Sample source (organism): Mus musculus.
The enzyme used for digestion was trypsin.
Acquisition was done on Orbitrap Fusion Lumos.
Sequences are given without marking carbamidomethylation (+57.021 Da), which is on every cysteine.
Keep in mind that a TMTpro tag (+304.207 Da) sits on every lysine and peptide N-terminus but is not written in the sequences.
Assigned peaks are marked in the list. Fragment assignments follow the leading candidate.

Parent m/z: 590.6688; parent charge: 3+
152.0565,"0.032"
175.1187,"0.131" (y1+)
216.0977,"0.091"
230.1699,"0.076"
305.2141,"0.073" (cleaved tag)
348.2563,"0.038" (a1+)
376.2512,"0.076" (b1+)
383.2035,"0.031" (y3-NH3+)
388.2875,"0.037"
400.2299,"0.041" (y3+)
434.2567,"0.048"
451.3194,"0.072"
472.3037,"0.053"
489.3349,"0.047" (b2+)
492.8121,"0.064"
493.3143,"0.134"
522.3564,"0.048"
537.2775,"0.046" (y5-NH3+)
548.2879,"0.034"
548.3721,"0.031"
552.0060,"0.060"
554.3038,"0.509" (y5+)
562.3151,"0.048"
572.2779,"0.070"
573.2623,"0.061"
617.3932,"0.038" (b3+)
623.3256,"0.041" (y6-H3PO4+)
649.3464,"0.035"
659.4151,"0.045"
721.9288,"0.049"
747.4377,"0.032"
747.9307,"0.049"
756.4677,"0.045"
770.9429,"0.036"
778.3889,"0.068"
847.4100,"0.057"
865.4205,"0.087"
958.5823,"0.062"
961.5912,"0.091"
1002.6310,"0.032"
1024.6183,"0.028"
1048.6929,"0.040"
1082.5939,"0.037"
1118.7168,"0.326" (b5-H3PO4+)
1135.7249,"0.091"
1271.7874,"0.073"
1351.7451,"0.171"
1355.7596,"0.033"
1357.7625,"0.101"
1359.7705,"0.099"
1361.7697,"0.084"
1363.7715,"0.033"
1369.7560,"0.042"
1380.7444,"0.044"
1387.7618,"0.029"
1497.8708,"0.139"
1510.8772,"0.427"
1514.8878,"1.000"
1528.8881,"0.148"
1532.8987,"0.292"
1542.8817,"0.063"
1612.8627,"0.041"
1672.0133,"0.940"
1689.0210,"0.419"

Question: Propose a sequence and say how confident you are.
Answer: ALQKS(+79.97)PGPQR - confident, 99%

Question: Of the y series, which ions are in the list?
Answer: y1, y3 and y5.

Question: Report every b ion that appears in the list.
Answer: b1, b2 and b3.

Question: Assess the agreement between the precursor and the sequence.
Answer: theoretical_mz=590.6688; error=0.0 ppm.

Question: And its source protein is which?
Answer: Serine/threonine-protein kinase B-raf (Braf, P28028), residues 398 to 407.